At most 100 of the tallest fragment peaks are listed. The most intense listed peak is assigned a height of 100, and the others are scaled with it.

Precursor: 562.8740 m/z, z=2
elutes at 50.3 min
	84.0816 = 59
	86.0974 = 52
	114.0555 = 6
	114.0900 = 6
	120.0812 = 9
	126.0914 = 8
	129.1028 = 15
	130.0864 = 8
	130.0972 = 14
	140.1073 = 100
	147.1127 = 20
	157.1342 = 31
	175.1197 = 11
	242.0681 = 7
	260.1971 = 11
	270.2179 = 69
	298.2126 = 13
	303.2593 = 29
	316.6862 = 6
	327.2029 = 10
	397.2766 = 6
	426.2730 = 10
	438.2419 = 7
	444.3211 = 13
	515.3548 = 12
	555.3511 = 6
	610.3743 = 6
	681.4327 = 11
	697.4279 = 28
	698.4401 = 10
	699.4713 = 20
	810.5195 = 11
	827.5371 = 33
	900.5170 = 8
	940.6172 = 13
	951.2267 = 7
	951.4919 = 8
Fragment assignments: 147.1127 -> y(1); 260.1971 -> y(2); 444.3211 -> y(4); 515.3548 -> y(5); 699.4713 -> y(6); 827.5371 -> y(7); 940.6172 -> y(8); 298.2126 -> b(2); 426.2730 -> b(3); 681.4327 -> b(5); 129.1028 -> y(1)-H2O; 130.0864 -> y(1)-NH3; 810.5195 -> y(7)-NH3; 157.1342 -> a(1); 270.2179 -> a(2); 327.2029 -> int(K[+56.0262]AA); 84.0816 -> imm K-NH3; 86.0974 -> imm L/I
ID: K[+56.0262]LQK[+56.0262]AALLK
Confidence: 90%
Modified residues: propionylation on K1 and propionylation on K4
Molecular formula: C53H97N13O13
Monoisotopic mass: 1123.7329 Da
Precursor mass error: +0.5 ppm
Share of listed intensity explained: 60%
Bond coverage: 7 of 8
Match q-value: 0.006
Protein match: Large ribosomal subunit protein eL14 (RPL14, P50914)
Residues: 129-137
Taxon: Homo sapiens
Residues the ladder does not order: A6-L7

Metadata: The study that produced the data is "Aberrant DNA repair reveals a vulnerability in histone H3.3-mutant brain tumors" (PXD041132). The sample was obtained from Homo sapiens. Conditions of this sample: run type: blank. Peptides were generated by digestion with trypsin. The measurements used Q Exactive HF as the mass spectrometer and HCD for fragmentation.